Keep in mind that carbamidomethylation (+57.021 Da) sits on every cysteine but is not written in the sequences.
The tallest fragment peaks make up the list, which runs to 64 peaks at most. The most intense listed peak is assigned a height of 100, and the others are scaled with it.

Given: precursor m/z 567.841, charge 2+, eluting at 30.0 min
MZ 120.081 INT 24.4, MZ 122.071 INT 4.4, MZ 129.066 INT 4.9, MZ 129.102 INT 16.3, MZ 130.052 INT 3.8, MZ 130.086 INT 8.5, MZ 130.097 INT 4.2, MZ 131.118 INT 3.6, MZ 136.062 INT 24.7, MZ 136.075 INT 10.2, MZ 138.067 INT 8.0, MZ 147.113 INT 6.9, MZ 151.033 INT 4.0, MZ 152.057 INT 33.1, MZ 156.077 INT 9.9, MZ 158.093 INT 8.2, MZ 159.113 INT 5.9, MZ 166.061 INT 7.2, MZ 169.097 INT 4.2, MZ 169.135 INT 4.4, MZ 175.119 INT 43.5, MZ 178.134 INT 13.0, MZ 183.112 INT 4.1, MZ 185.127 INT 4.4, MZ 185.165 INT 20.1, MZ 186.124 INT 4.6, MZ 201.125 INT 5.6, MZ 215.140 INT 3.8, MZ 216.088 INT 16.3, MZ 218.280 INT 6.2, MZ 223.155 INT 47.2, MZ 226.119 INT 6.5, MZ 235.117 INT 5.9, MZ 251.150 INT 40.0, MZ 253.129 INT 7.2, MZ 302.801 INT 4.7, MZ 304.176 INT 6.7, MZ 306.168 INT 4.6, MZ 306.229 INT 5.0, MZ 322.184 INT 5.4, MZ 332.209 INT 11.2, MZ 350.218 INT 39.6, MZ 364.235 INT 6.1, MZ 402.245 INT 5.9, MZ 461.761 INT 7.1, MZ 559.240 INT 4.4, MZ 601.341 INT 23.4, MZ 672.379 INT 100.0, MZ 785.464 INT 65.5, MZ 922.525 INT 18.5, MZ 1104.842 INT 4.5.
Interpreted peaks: 175.119 -> y(1) +R | 402.245 -> y(4) +AGV | 601.341 -> y(6) +AQ | 672.379 -> y(7) +A | 785.464 -> y(8) +L | 922.525 -> y(9) +H | 461.761 -> y(9)++ | 350.218 -> b(3) +VIH | 158.093 -> y(1)-NH3 | 332.209 -> b(3)-H2O | 185.165 -> a(2) | 129.066 -> AG internal | 185.127 -> LA internal | 223.155 -> IH-CO internal | 251.150 -> IH internal | 364.235 -> IHL internal
Top hit: VIHLAAQAGVR
Certainty: 0.99
Other contenders: -
Bonds covered: 6 of 10; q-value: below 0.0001; Organism: Proteus mirabilis; Observed mass: 1133.667 Da; Stretches of unproven order: V1-I2, A6-Q7, A8-V10

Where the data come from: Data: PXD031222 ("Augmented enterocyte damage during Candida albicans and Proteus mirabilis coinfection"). Species listed for the study: Candida albicans and Proteus mirabilis HI4320. The sample: strain: HI4320; medium: KBM cell culture medium; treatment: none (unconditioned medium); time: 5 h. The peptides result from digestion with trypsin. Acquisition was done on Q Exactive HF.